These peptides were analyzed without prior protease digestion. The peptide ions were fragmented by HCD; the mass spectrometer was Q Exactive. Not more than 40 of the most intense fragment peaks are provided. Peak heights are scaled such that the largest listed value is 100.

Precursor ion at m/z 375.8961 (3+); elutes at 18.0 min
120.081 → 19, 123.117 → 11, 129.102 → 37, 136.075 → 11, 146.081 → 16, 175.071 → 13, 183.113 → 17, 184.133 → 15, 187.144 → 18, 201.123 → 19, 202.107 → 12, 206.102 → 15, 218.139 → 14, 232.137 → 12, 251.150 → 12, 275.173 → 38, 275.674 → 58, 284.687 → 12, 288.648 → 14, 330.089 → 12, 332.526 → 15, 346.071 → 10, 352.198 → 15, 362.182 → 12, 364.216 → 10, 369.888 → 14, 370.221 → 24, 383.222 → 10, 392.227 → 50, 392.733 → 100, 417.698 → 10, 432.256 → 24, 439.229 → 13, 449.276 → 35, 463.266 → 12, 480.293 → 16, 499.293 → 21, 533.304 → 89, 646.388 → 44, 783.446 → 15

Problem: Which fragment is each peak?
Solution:
201.12: y_2-H2O
232.14: b_4-NH3(2+)
352.20: int. TIH
369.89: p-H2O(3+)
370.22: p-NH3(3+)
383.22: y_7-H2O(2+)
392.23: y_7(2+)
432.26: y_4
463.27: b_4-NH3
480.29: b_4
499.29: y_9(2+)
533.30: y_5
646.39: y_6
783.45: y_7

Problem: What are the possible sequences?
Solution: KTIHLTGRSL - almost certain

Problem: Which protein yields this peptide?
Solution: N-sulphoglucosamine sulphohydrolase (SGSH, P51688), residues 339 to 348.